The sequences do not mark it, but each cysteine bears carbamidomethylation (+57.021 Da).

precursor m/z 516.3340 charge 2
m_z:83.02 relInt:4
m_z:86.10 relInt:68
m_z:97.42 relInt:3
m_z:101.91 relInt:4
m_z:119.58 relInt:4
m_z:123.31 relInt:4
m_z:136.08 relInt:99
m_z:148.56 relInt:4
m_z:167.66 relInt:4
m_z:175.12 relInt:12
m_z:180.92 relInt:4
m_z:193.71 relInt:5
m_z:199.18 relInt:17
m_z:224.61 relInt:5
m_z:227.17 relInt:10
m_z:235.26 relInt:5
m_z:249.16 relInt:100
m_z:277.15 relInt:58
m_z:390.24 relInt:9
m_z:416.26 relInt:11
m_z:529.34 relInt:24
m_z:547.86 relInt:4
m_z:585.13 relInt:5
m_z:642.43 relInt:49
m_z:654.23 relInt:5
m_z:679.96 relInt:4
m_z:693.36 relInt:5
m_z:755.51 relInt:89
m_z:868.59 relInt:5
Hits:
1. YLLLLLQR - near certain
Chemical formula: C50H86N12O11
Mass error: -0.4 ppm
From protein: LPPG:FO 2-phospho-L-lactate transferase (cofD, A0A060HC34)
Position in protein: 357-364
Neutral mass: 1030.653 Da
Residues the ladder does not order: L6-Q7
Fragment ions: 175.12 [y1+], 416.26 [y3+], 529.34 [y4+], 642.43 [y5+], 755.51 [y6+], 868.59 [y7+], 277.15 [b2+], 390.24 [b3+], 249.16 [a2+], 199.18 [int LL-CO], 227.17 [int LL], 86.10 [immonium L/I], 136.08 [immonium Y]

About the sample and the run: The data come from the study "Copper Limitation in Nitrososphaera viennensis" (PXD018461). Taxon: Nitrososphaera viennensis EN76. The study examines how the soil ammonia-oxidizing archaeon Nitrososphaera viennensis responds to copper limitation induced by the chelator TETA. Transcriptomics compared copper-limited and copper-replete cultures. Proteomics covered only two copper-limited cultures harvested on day 13, with no control proteomes. Sample details: strain: EN76; material: cells; treatment: copper limitation (TETA chelator); time: 13 days; extract: TRIzol protein extract. The peptides result from digestion with trypsin. Note that the instrument was Q Exactive Plus. Processing: isotope clusters collapsed and converted to charge 1; other peaks left as measured.